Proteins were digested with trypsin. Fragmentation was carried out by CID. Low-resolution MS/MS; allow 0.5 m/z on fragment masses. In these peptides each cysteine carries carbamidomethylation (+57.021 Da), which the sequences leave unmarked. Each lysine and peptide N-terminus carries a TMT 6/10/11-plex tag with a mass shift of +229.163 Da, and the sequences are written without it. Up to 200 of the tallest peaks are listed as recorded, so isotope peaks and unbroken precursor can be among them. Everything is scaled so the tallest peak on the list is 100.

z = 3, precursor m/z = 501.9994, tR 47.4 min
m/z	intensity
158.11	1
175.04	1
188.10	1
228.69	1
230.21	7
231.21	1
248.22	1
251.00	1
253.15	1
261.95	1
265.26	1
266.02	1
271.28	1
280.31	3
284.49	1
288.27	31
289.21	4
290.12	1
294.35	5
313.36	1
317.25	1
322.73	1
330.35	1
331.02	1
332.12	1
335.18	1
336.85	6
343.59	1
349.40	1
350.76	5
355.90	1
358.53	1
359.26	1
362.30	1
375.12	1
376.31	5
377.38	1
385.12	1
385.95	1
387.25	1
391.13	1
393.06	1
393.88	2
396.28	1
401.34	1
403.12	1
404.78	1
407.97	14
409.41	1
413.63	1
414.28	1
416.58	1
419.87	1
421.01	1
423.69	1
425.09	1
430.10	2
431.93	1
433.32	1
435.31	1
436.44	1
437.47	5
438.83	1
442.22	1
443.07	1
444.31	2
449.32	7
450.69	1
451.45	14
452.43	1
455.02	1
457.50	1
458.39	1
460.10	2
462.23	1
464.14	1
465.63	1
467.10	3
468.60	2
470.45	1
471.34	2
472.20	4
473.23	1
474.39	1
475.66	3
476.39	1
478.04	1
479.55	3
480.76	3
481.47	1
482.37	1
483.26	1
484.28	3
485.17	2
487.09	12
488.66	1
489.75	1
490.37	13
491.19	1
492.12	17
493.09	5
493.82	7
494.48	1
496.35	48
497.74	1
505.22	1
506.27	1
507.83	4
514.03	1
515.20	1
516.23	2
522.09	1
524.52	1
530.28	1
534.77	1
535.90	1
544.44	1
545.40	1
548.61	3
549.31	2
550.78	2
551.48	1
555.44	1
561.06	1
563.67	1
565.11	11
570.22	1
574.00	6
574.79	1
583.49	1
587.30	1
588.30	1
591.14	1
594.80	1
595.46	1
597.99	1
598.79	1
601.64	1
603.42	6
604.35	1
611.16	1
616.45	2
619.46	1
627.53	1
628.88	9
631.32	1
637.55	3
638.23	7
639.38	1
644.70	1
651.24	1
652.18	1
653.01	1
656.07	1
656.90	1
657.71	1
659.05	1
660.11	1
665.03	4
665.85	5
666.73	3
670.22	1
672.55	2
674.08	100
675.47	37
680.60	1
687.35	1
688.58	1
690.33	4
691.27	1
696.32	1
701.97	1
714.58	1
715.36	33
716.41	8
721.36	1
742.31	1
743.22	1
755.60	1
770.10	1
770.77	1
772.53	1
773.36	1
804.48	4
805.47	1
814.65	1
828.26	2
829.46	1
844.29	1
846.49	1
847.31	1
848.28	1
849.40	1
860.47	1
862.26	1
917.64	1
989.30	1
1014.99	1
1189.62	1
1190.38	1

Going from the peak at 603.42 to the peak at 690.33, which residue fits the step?
The residue matching the gap of 86.91 is serine (S), residue mass 87.03.

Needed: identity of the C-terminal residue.
Lysine, K.

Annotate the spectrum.
294.35  b1²⁺
336.85  y4-H2O²⁺
350.76  b2²⁺
376.31  y1
377.38  y1 13C
407.97  b3²⁺
451.45  b4²⁺
490.37  y2
491.19  y2 13C
496.35  parent-H2O³⁺
507.83  b5²⁺
565.11  b6²⁺
603.42  y3
604.35  y3 13C
690.33  y4
691.27  y4 13C
804.48  y5
805.47  y5 13C

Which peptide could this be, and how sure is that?
1) KINSLNK 0.99

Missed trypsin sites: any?
Missed after K1; count 1.

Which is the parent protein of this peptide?
KIF-binding protein (Kifbp, Q6ZPU9), residues 501 to 507.

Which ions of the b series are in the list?
b1, b2, b3, b4, b5 and b6.

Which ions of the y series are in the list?
y1, y2, y3, y4 and y5.